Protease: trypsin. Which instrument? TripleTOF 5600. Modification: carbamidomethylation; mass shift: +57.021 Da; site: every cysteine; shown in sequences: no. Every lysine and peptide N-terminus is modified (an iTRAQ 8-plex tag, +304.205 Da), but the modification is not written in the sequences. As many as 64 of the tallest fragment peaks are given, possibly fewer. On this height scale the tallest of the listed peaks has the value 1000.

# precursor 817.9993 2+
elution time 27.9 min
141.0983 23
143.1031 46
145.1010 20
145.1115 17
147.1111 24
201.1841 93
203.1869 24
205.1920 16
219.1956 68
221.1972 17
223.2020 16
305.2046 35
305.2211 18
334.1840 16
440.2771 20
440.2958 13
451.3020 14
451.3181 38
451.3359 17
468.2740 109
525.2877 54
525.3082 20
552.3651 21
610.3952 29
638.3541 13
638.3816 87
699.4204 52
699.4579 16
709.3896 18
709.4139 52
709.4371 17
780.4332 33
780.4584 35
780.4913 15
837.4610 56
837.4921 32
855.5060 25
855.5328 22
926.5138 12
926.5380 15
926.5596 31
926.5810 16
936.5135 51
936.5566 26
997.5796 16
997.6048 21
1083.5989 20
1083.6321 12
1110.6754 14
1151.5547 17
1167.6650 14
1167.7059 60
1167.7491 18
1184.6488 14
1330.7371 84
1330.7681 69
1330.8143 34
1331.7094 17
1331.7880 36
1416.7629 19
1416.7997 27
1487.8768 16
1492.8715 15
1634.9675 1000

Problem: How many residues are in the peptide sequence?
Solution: The peptide has 10 residues.

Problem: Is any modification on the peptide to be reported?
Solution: No, none to report.

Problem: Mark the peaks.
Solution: {"440.2771": "a1", "451.3181": "y1", "468.2740": "b1", "525.2877": "b2", "552.3651": "y2", "610.3952": "a3", "638.3816": "b3", "699.4204": "y3", "709.4139": "b4", "780.4584": "b5", "780.4913": "y4-H2O", "837.4921": "b6", "855.5328": "y5", "926.5596": "y6", "936.5566": "b7", "997.6048": "y7", "1083.5989": "b8", "1110.6754": "y8", "1167.7059": "y9", "1184.6488": "b9", "1634.9675": "p"}

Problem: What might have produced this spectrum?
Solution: YGLAAGVFTK
Conf.: 99%

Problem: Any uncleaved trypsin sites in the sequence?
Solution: It has none.

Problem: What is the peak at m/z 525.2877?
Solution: The peak at m/z 525.2877 belongs to b2, i.e. the first 2 residues (YG), charge 1+.

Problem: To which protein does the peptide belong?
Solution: aldehyde dehydrogenase (NAD(+)) (Ahy_B03g062736, A0A444ZVP7), residues 488 to 497; it is shared, with other genes numbering 3.

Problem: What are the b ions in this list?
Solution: b1, b2, b3, b4, b5, b6, b7, b8 and b9.